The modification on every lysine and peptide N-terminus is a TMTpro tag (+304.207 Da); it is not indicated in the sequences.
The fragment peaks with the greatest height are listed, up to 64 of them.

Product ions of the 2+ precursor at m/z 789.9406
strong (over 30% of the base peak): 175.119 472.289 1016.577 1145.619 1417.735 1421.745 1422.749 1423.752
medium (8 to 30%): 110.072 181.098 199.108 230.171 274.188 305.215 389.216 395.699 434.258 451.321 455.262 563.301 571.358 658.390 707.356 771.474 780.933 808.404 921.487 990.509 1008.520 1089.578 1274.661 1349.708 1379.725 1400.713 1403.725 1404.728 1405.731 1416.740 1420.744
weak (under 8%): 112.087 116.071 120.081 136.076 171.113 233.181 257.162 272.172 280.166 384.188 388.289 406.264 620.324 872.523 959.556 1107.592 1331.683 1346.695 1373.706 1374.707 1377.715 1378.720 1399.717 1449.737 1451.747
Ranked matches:
  EEGSTLSVPTVR (99%)
Chemical formula: C61[13C]7H116N16[15N]2O24
Theoretical neutral mass: 1577.8585 Da
Precursor mass error: +5.1 ppm
Intensity explained: 46%
Observed mass: 1577.867 Da
Order not fixed by the main ion series: P9-T10
Annotated peaks:
m/z 112.087: imm. R-NH3
m/z 171.113: internal-PT-CO
m/z 175.119: y1
m/z 181.098: internal-PT-H2O
m/z 199.108: internal-PT
m/z 257.162: y2-NH3
m/z 274.188: y2
m/z 305.215: intact tag
m/z 406.264: a1
m/z 434.258: b1
m/z 455.262: y4-NH3
m/z 472.289: y4
m/z 563.301: b2
m/z 571.358: y5
m/z 620.324: b3
m/z 658.390: y6
m/z 707.356: b4
m/z 771.474: y7
m/z 780.933: precursor-H2O++
m/z 808.404: b5
m/z 872.523: y8
m/z 921.487: b6
m/z 959.556: y9
m/z 990.509: b7-H2O
m/z 1008.520: b7
m/z 1016.577: y10
m/z 1089.578: b8-H2O
m/z 1107.592: b8
m/z 1145.619: y11

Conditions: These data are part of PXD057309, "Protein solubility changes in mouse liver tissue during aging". The sample under study is from Mus musculus. Recorded for this sample: run type: fraction series; material: liver; fraction: 22. Digestion enzyme: trypsin. Which instrument and fragmentation? Orbitrap Exploris 480 and HCD.